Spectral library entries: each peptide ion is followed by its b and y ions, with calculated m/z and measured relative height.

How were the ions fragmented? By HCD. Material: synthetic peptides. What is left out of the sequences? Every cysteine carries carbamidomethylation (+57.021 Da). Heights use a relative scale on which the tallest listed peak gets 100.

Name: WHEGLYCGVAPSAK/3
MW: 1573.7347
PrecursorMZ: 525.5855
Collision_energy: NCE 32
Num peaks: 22
147.113 12 y1
201.621 4 y4++
218.150 9 y2
237.140 4 y5++
305.182 10 y3
324.146 23 b2
393.682 3 b6++
395.200 17 y8++
402.235 83 y4
453.188 8 b3
473.272 76 y5
502.208 3 b8++
510.210 9 b4
572.340 17 y6
587.261 1 b10++
623.294 52 b5
629.362 100 y7
786.357 40 b6
789.392 30 y8
946.388 4 b7
1003.409 17 b8
1102.477 3 b9

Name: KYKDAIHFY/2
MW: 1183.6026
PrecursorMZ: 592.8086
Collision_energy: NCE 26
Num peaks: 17
182.081 15 y1
292.166 16 b2
329.150 50 y2
428.737 48 b7++
447.229 5 y7++
466.208 34 y3
502.272 100 b8++
528.761 10 y8++
535.287 5 b4
579.293 4 y4
606.325 4 b5
650.330 12 y5
719.409 20 b6
765.357 19 y6
856.468 50 b7
893.452 46 y7
1056.515 45 y8

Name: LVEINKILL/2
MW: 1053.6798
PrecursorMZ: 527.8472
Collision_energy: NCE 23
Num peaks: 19
132.102 20 y1
213.160 59 b2
245.186 25 y2
342.202 17 b3
349.216 2 b6++
405.758 9 b7++
421.771 5 y7++
455.286 4 b4
462.300 12 b8++
471.305 5 y8++
486.365 3 y4
569.329 2 b5
600.408 17 y5
697.424 10 b6
713.492 21 y6
810.508 48 b7
842.535 100 y7
923.592 25 b8
941.603 7 y8

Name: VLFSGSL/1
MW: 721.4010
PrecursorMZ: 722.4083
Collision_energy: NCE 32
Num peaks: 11
132.102 7 y1
213.160 100 b2
219.134 22 y2
276.155 12 y3
360.228 25 b3
363.187 18 y4
447.260 7 b4
504.282 5 b5
510.256 29 y5
591.314 4 b6
623.340 3 y6

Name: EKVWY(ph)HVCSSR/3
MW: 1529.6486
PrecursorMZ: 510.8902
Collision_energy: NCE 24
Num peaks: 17
175.119 2 y1
258.145 3 b2
304.645 5 y5++
349.183 4 y3
357.213 7 b3
373.174 4 y6++
462.194 8 b6++
494.689 17 y7++
509.214 21 y4
511.728 5 b7++
587.729 79 y8++
608.282 11 y5
637.263 100 y9++
701.310 1 y10++
745.341 4 y6
923.381 2 b6
988.371 2 y7

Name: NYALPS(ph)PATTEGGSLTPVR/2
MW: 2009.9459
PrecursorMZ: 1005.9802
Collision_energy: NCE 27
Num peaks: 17
175.119 4 y1
278.114 26 b2
349.151 49 b3
371.240 9 y3
462.235 13 b4
472.288 2 y4
585.372 2 y5
643.341 4 y13++
775.367 100 y15++
786.447 7 y8
831.909 12 y16++
915.489 4 y9
948.959 2 y18++
1016.537 8 y10
1117.585 8 y11
1285.675 11 y13
1549.726 23 y15

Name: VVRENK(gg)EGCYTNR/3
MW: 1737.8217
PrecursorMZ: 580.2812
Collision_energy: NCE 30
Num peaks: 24
175.119 5 y1
199.144 7 b2
289.162 6 y2
355.245 7 b3
357.155 6 y5++
385.666 2 y6++
390.210 24 y3
420.738 14 b6++
484.288 4 b4
485.259 17 b7++
513.770 7 b8++
553.273 48 y4
571.256 4 y8++
593.785 6 b9++
598.331 22 b5
675.317 2 b10++
713.304 23 y5
770.325 100 y6
770.850 33 y11++
820.384 18 y12++
840.469 5 b6
899.368 28 y7
969.511 5 b7
1026.533 4 b8

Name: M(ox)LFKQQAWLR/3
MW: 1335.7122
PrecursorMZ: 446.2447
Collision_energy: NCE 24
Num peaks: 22
175.119 11 y1
237.645 4 y3++
261.127 16 b2
273.163 3 y4++
288.203 24 y2
332.678 2 b5++
396.707 5 b6++
401.222 2 y6++
408.195 8 b3
432.226 6 b7++
465.269 26 y7++
474.282 70 y3
536.290 3 b4
538.804 100 y8++
545.319 44 y4
595.346 28 y9++
664.349 5 b5
673.378 17 y5
792.407 2 b6
801.437 23 y6
863.444 2 b7
929.532 2 y7

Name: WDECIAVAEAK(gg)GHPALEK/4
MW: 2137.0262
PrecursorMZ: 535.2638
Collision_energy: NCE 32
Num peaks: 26
147.113 23 y1
276.155 13 y2
279.168 6 y5++
302.114 10 b2
389.239 12 y3
422.226 6 y11+++
431.156 22 b3
455.249 3 y12+++
460.277 6 y4
497.277 22 y8++
532.796 55 y9++
557.329 70 y5
591.187 32 b4
597.317 28 y10++
632.836 100 y11++
651.323 4 y17+++
682.370 39 y12++
694.388 13 y6
704.271 22 b5
717.889 18 y13++
751.410 50 y7
775.308 21 b6
993.548 15 y8
1064.585 13 y9
1193.627 7 y10
1264.664 4 y11

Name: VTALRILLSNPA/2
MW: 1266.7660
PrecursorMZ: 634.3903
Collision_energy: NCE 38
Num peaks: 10
187.108 100 y2
201.123 4 b2
301.151 3 y3
541.346 6 b5
654.430 4 b6
767.514 8 b7
880.598 6 b8
967.630 6 b9
1067.657 2 y10
1081.673 22 b10

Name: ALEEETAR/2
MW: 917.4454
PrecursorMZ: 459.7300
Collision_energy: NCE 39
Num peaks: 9
175.119 70 y1
185.128 38 b2
246.156 16 y2
314.171 1 b3
347.204 36 y3
476.246 40 y4
605.289 63 y5
734.332 100 y6
847.416 4 y7

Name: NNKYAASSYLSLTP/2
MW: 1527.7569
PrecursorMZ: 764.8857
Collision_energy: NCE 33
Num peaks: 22
116.071 100 y1
217.118 91 y2
229.093 17 b2
357.188 14 b3
418.698 5 b8++
500.230 13 b9++
520.251 26 b4
556.772 11 b10++
591.289 56 b5
600.288 18 b11++
656.830 2 b12++
662.326 25 b6
707.354 11 b13++
707.864 3 y13++
749.358 12 b7
836.390 26 b8
938.483 2 y9
999.453 31 b9
1112.537 13 b10
1199.569 15 b11
1312.653 5 b12
1413.701 4 b13